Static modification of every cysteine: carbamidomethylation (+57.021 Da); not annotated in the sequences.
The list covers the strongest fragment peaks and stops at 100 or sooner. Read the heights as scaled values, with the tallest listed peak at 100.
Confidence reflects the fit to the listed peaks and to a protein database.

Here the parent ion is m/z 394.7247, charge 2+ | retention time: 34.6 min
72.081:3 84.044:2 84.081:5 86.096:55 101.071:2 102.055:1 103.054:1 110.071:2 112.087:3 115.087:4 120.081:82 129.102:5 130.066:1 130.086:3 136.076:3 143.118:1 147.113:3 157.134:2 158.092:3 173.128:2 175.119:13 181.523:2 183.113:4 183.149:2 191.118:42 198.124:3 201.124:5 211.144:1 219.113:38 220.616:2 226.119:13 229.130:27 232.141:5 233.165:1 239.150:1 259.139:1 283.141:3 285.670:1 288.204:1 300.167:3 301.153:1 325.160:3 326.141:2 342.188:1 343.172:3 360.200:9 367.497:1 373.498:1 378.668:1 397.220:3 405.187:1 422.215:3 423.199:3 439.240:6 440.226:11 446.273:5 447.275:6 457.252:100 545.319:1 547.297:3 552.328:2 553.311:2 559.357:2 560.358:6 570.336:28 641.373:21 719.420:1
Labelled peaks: 84.044 Q-NH3 immonium; 86.096 L/I immonium; 101.071 Q immonium; 112.087 R-NH3 immonium; 120.081 F immonium; 158.092 y1-NH3; 175.119 y1; 183.149 int. LP-CO; 191.118 a2; 198.124 int. PQ-CO; 211.144 int. LP; 219.113 b2; 220.616 y4-NH3 2+; 226.119 int. PQ; 229.130 y4 2+; 232.141 y2; 283.141 int. PQG; 285.670 y5 2+; 342.188 y3-H2O; 343.172 y3-NH3; 360.200 y3; 439.240 y4-H2O; 440.226 y4-NH3; 457.252 y4; 553.311 y5-NH3; 570.336 y5; 641.373 y6
Candidate sequences:
  FALPQGR	0.99
Modified residues: none; Calculated monoisotopic mass: 787.4341 Da; Error: +1.0 ppm; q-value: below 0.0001; Order not shown by the fragments: none

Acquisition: Derived from Toxoplasma gondii ME49. Sample conditions: strain: ME49; extract: in-gel tryptic digest. Enzyme used for proteolysis: trypsin. Note that the instrument was Orbitrap Eclipse.